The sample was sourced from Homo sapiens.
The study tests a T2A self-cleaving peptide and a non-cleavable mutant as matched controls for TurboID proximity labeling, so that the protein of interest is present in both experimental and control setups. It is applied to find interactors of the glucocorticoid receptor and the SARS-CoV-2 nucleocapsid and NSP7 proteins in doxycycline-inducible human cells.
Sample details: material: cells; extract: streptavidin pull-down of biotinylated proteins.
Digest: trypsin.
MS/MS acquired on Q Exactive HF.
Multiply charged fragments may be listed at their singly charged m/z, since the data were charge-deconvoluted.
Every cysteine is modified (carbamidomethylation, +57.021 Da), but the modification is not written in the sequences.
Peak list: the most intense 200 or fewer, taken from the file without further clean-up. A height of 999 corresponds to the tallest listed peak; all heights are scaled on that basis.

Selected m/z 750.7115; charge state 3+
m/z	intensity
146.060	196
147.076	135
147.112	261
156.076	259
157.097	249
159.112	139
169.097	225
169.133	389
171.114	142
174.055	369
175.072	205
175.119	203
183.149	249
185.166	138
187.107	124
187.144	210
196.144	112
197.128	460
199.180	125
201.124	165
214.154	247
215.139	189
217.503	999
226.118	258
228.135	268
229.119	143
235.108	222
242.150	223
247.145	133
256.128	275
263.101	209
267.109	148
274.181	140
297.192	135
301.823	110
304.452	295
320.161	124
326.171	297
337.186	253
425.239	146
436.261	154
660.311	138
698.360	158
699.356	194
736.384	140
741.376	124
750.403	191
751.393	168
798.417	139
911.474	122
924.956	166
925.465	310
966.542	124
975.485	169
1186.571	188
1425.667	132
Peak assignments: y(1) = 147.112 | y(2) = 337.186 | y(2)²⁺ = 169.097 | y(3) = 436.261 | y(5) = 698.360 | y(7) = 925.465 | y(9) = 1186.571 | y(15)²⁺ = 924.956 | b(2) = 175.072 | y(2)-NH3 = 320.161 | b(3)-H2O = 256.128 | a(2) = 147.076 | internal-GAP = 226.118 | internal-VGA = 228.135 | internal-PVE = 326.171 | internal-PVEV = 425.239
Candidate peptides:
1) SSVGAPVEVTHNFQVDFVW(kyn)K - 40%
Neutral mass: 2249.113 Da